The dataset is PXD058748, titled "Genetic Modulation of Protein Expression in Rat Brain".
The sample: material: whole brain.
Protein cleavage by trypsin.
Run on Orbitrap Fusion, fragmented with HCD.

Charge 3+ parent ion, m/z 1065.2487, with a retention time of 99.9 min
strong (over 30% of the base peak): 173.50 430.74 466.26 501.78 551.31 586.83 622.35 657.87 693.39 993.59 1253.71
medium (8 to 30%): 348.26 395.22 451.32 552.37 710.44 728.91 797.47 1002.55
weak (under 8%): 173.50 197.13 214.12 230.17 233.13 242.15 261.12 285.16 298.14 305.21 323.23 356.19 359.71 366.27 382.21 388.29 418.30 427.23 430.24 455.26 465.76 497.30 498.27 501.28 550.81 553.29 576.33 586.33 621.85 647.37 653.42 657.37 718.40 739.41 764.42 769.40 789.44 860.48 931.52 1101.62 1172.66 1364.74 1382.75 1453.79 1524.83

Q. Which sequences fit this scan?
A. [TMTpro]-EAAAAAAAAVAAAAAAAAAAEPYPVSGTTK[TMTpro], very high

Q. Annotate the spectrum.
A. 451.32 (y1) | 552.37 (y2) | 653.42 (y3) | 710.44 (y4) | 797.47 (y5) | 993.59 (y7) | 497.30 (y7^2+) | 1253.71 (y9) | 1382.75 (y10) | 1453.79 (y11) | 1524.83 (y12) | 576.33 (b3) | 647.37 (b4) | 718.40 (b5) | 789.44 (b6) | 860.48 (b7) | 931.52 (b8) | 1002.55 (b9) | 1101.62 (b10) | 1172.66 (b11) | 1364.74 (y10-H2O) | 214.12 (internal AAA) | 242.15 (internal AAV) | 285.16 (internal AAAA) | 298.14 (internal AEP) | 305.21 (whole tag)

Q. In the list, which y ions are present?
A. y1, y2, y3, y4, y5, y7, y9, y10, y11 and y12.

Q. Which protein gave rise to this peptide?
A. RNA demethylase ALKBH5 (Alkbh5, D3ZKD3), residues 29 to 58.

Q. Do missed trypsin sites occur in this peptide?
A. No site was missed.

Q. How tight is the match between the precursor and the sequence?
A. Theoretical m/z 1065.2498; mass error -1.0 ppm.